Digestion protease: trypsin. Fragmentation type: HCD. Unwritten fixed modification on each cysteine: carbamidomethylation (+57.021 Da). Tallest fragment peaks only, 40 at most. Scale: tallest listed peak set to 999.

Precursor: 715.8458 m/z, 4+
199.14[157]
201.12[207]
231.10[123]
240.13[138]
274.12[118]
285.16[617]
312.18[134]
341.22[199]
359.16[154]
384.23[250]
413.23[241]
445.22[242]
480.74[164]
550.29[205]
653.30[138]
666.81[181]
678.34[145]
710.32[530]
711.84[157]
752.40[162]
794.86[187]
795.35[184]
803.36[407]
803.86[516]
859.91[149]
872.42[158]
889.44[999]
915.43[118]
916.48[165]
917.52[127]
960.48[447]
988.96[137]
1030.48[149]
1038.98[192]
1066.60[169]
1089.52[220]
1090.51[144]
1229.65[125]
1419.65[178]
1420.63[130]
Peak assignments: y7 889.44, b3 285.16, y12^2+ 710.32, y13^2+ isotope 803.86, y8 960.48, y13^2+ 803.36, b4 384.23, y7^2+ 445.22, y3 413.23, y9 1089.52, y4 550.29, y17^2+ 1038.98, y13-NH3^2+ 794.86, y11^2+ 666.81, y12 1419.65, y8^2+ 480.74, y7-NH3 872.42, VV internal 199.14, TEQ internal 359.16, y14^2+ 859.91, y5 678.34, y2 312.18, TE internal 231.10, y15-NH3^2+ 915.43, WS internal 274.12
Suggested sequence: GQVVVDWTEQLWSNEEAPNQHTHR
ID confidence: 0.99
Competing matches: none found
Modified residues: none | Formula: C124H182N38O41 | Calculated monoisotopic mass: 2859.3325 Da | Error: +7.6 ppm | Explained intensity: 75% | Neutral mass: 2859.354 Da | Order not shown by the fragments: G1-V3, V5-W7, T8-Q10, N14-E15, P18-N19, H23-R24